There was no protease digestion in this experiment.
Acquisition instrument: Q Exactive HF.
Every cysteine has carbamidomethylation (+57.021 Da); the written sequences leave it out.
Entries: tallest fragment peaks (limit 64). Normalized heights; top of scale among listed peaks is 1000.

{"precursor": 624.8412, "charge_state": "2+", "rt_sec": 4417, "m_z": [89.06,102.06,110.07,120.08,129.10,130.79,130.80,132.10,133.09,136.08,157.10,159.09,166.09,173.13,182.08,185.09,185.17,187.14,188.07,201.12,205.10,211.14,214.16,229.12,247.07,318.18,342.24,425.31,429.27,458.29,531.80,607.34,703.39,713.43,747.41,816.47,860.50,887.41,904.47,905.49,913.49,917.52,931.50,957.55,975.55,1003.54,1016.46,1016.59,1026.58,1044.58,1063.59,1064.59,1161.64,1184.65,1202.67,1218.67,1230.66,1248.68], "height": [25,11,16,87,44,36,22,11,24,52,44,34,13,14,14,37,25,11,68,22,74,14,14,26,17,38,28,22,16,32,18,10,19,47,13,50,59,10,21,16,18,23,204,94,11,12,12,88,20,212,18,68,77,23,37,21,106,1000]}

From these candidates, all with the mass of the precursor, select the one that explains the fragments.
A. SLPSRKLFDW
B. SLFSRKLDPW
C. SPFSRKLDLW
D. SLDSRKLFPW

Answer C: SPFSRKLDLW.

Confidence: confident
Explained peaks:
* 120.08 = immonium F
* 157.10 = a2
* 159.09 = immonium W
* 185.09 = b2
* 205.10 = y1
* 318.18 = y2
* 703.39 = b6
* 816.47 = b7
* 913.49 = b8-H2O
* 917.52 = y7
* 931.50 = b8
* 1016.59 = a9
* 1026.58 = b9-H2O
* 1044.58 = b9
* 1064.59 = y8
* 1161.64 = y9
* 1248.68 = precursor